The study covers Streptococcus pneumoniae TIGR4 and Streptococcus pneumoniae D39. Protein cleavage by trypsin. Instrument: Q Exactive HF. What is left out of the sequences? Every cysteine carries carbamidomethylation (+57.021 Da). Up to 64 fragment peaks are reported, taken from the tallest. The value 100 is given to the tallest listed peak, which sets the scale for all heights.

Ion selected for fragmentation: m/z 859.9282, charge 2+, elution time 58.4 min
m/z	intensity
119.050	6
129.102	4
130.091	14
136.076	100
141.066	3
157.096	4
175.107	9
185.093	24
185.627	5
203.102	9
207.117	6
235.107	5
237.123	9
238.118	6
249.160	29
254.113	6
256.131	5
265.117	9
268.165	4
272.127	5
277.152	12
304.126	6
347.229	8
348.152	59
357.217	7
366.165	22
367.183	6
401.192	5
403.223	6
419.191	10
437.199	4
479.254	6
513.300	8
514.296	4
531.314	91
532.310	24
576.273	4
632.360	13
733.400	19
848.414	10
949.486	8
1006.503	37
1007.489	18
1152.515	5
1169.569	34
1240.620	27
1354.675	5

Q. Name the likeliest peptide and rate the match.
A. TTYIAYGTDTTPSSLK
Confidence in the match: very high, 99%

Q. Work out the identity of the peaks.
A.
| m/z | ion |
|---|---|
| 129.102 | y1-H2O |
| 136.076 | imm. Y |
| 175.107 | a2 |
| 185.093 | b2-H2O |
| 203.102 | b2 |
| 235.107 | internal-AY |
| 237.123 | internal-TY-CO |
| 249.160 | internal-YI-CO |
| 254.113 | internal-PSS-H2O |
| 265.117 | internal-TY |
| 272.127 | internal-PSS |
| 277.152 | internal-YI |
| 347.229 | y3 |
| 348.152 | b3-H2O |
| 366.165 | b3 |
| 479.254 | b4 |
| 513.300 | y5-H2O |
| 514.296 | y5-NH3 |
| 531.314 | y5 |
| 632.360 | y6 |
| 733.400 | y7 |
| 949.486 | y9 |
| 1006.503 | y10 |
| 1169.569 | y11 |
| 1240.620 | y12 |

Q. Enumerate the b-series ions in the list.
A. b2, b3 and b4.

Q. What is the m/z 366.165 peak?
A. Peak at m/z 366.165, assigned b3: the first 3 residues (TTY), charge 1+.

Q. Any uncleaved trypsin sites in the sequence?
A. Count: 0.

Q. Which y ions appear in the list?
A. y3, y5, y6, y7, y9, y10, y11 and y12.